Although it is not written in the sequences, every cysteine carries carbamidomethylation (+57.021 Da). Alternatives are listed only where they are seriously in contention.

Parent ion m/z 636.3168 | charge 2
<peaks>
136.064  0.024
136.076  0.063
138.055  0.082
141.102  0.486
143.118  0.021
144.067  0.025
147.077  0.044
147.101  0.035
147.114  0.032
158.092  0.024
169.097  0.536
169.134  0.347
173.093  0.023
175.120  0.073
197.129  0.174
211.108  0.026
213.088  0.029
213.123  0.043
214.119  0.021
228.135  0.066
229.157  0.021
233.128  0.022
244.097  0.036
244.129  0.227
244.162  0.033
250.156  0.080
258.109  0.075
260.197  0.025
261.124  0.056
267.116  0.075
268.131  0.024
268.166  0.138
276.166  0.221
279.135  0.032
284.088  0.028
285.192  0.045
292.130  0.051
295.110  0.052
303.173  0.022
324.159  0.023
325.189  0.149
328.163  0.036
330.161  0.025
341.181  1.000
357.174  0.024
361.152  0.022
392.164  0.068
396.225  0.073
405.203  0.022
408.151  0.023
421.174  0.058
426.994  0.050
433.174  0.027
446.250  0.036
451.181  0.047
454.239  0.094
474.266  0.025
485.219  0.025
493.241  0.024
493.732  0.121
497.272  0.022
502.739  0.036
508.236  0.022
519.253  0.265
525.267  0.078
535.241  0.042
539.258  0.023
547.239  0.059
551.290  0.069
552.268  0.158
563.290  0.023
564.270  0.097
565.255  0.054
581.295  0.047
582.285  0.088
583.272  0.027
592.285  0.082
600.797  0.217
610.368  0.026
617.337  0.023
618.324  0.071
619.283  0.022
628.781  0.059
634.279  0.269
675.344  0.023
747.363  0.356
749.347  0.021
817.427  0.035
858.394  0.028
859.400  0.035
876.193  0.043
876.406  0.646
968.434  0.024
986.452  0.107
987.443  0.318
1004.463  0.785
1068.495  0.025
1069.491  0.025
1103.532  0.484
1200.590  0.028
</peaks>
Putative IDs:
#1 APVQEIDNETR (confidence 99%)
Modifications: none
Formula: C52H86N16O21
Precursor mass error: +2.9 ppm
Explained intensity: 63%
Bond coverage: 9 of 10
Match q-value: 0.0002
Precursor neutral mass: 1270.619 Da
Annotated peaks: 141.102 (a2) | 158.092 (y1-17) | 169.097 (b2) | 169.134 (internal-PV-28) | 175.120 (y1) | 197.129 (internal-PV) | 228.135 (internal-VQ) | 250.156 (b3-18) | 258.109 (internal-QE) | 268.166 (b3) | 276.166 (y2) | 325.189 (internal-PVQ) | 357.174 (internal-VQE) | 396.225 (b4) | 493.732 (y8-18(2+)) | 497.272 (a5) | 502.739 (y8(2+)) | 508.236 (b5-17) | 519.253 (y4) | 525.267 (b5) | 552.268 (y9(2+)) | 592.285 (y10-17(2+)) | 600.797 (y10(2+)) | 634.279 (y5) | 747.363 (y6) | 858.394 (y7-18) | 876.406 (y7) | 986.452 (y8-18) | 987.443 (y8-17) | 1004.463 (y8) | 1103.532 (y9) | 1200.590 (y10)

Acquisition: Cleaved with trypsin. MS2 spectra: HCD, acquired on Orbitrap Exploris 240.